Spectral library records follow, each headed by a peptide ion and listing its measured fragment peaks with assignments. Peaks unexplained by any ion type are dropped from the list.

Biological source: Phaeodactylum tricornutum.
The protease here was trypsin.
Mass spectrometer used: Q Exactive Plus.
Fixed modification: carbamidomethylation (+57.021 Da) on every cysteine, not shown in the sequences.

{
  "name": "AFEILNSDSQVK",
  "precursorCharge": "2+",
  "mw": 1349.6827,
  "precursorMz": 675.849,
  "data": [[101.071, 10, "immonium Q"], [102.055, 9, "immonium E"], [120.081, 56, "immonium F"], [129.102, 33, "y1-H2O+"], [130.086, 9, "y1-NH3+"], [147.112, 15, "y1+"], [191.117, 100, "a2+"], [199.179, 7, "int. IL-CO"], [202.082, 4, "int. NS"], [215.138, 16, "int. EI-CO"], [216.097, 6, "int. SQ"], [219.112, 94, "b2+"], [227.174, 5, "int. IL"], [228.133, 7, "int. LN"], [243.133, 9, "int. EI"], [246.180, 7, "y2+"], [249.122, 3, "int. FE-CO"], [277.117, 14, "int. FE"], [348.154, 61, "b3+"], [356.226, 3, "y3-H2O+"], [374.238, 4, "y3+"], [390.203, 4, "int. FEI"], [461.266, 16, "y4+"], [576.295, 10, "y5+"], [663.328, 21, "y6+"], [759.361, 4, "y7-H2O+"], [760.344, 9, "y7-NH3+"], [777.370, 47, "y7+"], [872.442, 3, "y8-H2O+"], [873.431, 6, "y8-NH3+"], [890.454, 50, "y8+"], [1003.539, 22, "y9+"], [1115.559, 4, "y10-NH3+"], [1132.583, 12, "y10+"]]
}
Assignment confidence: confident